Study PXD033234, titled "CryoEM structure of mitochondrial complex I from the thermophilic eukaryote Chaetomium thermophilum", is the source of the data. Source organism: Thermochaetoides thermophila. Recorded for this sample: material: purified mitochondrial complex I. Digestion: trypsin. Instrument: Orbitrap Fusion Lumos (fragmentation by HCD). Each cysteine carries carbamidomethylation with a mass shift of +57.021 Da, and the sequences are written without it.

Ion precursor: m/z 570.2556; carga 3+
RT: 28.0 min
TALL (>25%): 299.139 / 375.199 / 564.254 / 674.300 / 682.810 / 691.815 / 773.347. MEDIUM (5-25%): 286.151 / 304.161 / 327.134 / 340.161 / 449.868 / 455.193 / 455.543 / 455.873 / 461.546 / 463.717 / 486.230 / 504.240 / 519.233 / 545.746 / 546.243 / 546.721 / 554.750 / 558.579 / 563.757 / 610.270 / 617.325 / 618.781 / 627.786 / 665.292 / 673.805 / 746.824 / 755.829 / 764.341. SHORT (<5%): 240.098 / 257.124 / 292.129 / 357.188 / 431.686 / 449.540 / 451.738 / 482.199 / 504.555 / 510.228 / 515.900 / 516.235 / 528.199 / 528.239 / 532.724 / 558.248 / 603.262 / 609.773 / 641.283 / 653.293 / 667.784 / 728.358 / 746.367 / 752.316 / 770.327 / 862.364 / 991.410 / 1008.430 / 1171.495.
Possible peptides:
1. YYQQAERELEAER + an aluminium ion in place of three protons (+23.958 Da) (site open): fairly high
Protein match: NADH-ubiquinone oxidoreductase-like protein (CTHT_0011100, G0S0S8); Precursor neutral mass: 1707.745 Da
Annotated peaks: 304.161 = y2, 375.199 = y3, 504.240 = y4, 617.325 = y5, 746.367 = y6, 451.738 = y7^2, 528.239 = y8^2, 563.757 = y9^2, 627.786 = y10^2, 691.815 = y11^2, 461.546 = y11^3, 773.347 = y12^2, 515.900 = y12^3, 327.134 = b2, 455.193 = b3, 482.199 = b7^2, 546.721 = b8^2, 603.262 = b9^2, 667.784 = b10^2, 286.151 = y2-H2O, 357.188 = y3-H2O, 486.230 = y4-H2O, 728.358 = y6-H2O, 519.233 = y8-H2O^2, 554.750 = y9-H2O^2, 618.781 = y10-H2O^2, 682.810 = y11-H2O^2, 764.341 = y12-H2O^2, 299.139 = a2, 564.254 = prec-H2O^3, 257.124 = QQ internal, 292.129 = YQ internal, 516.235 = y12^3+i